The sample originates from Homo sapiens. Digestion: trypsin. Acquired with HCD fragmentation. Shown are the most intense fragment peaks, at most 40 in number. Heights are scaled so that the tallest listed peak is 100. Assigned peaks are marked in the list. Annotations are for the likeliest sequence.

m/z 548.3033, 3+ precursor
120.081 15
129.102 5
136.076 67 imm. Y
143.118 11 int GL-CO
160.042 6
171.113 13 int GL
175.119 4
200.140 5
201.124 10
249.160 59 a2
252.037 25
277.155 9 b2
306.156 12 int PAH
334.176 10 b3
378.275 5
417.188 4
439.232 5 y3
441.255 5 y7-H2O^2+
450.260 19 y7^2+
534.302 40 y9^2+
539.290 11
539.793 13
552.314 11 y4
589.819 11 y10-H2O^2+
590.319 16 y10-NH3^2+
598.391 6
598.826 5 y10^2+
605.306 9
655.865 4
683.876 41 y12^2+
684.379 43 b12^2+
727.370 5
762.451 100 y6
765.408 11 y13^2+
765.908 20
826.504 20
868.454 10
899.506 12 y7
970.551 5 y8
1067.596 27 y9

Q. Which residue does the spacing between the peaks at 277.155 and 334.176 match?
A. It works out to 57.021, which fits glycine (G) (residue mass 57.021).

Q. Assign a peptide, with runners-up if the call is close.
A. LYGLEPAHPLLYSR(+14.02)
Reliability: 99%

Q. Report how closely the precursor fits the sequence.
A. The deviation from the calculated m/z of 548.3032 is +0.1 ppm.